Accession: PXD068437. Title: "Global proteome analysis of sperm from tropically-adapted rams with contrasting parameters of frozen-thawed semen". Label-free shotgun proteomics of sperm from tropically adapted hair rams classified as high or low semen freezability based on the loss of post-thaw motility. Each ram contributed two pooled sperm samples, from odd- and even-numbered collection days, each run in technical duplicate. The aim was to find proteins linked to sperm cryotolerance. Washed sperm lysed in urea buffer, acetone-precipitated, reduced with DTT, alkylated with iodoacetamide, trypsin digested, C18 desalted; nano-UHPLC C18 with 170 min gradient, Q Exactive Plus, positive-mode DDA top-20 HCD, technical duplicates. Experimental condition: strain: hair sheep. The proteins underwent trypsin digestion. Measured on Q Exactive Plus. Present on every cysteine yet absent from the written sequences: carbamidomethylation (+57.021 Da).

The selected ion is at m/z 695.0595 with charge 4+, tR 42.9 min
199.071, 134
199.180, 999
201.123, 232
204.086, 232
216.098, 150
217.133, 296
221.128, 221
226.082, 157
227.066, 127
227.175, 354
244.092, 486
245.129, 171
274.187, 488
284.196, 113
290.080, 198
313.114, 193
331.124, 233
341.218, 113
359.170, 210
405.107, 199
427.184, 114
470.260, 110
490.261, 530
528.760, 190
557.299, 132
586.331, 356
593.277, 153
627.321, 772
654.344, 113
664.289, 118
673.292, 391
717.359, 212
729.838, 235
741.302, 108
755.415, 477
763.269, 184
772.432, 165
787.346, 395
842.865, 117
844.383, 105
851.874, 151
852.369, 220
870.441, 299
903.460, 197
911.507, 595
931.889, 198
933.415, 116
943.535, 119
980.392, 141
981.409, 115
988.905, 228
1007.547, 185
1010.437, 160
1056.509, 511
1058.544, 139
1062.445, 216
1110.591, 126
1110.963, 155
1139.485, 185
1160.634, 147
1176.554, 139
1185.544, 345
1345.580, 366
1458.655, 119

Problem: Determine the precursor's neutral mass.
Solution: That works out to 2776.209 Da: (m/z − 1.00728) × 4.

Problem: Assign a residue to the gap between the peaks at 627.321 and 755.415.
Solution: The separation is 128.094, consistent with lysine (K) at residue mass 128.095.

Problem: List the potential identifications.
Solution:
#1 LLNESPFNCEDLCEGEN(deam)KHSEVR: 0.99

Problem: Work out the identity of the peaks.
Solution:
a2 199.180
internal NE-CO 216.098
internal PF-CO 217.133
internal NE-H2O 226.082
b2 227.175
internal NE 244.092
internal PF 245.129
y2 274.187
internal CE 290.080
internal NES-H2O 313.114
internal NES 331.124
b3 341.218
internal PFN 359.170
internal CED 405.107
b4 470.260
y4 490.261
y9++ 528.760
b5 557.299
y10++ 593.277
y5 627.321
b6 654.344
y11-H2O++ 664.289
y11++ 673.292
y12++ 729.838
y6 755.415
internal PFNCED 763.269
y13++ 787.346
y14-H2O++ 842.865
y14++ 851.874
y14++ iso1 852.369
y7 870.441
y15++ 931.889
y16-NH3++ 980.392
y16++ 988.905
y9 1056.509
y17++ 1062.445
y18++ 1110.963
y10 1185.544
y11 1345.580
y12 1458.655

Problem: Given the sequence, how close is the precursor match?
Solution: Theoretical m/z = 695.0590, thus error = +0.7 ppm.

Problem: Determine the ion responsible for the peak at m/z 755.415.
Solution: The peak at m/z 755.415 is y6: the last 6 residues (KHSEVR), charge 1+.